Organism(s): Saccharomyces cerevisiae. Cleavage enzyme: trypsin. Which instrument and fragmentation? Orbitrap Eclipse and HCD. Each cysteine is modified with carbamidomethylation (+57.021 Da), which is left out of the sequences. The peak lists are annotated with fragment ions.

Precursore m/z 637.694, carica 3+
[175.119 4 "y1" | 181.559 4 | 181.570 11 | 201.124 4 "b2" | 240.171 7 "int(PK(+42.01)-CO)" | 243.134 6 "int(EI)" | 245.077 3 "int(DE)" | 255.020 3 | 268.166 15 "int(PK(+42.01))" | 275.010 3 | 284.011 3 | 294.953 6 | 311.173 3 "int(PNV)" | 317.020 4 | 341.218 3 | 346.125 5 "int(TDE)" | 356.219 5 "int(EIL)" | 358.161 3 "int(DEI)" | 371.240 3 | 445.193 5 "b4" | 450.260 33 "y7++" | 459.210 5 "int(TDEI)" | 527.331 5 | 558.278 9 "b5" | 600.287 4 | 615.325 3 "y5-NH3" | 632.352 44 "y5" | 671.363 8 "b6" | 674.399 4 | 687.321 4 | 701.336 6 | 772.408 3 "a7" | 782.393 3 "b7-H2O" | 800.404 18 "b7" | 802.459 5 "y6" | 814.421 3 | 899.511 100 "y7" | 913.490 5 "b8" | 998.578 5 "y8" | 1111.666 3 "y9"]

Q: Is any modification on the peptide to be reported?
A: Yes: acetylation on K11.

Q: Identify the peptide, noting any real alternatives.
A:
* VTDEILELVPK(+42.01)PNVFR (99%)

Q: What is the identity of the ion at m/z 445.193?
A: The signal at m/z 445.193 corresponds to b4, namely the first 4 residues (VTDE), charge 1+.

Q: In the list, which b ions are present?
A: b2, b4, b5, b6, b7 and b8.

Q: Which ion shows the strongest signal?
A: Peak m/z 899.511 -> y7: the last 7 residues (PKPNVFR), charge 1+.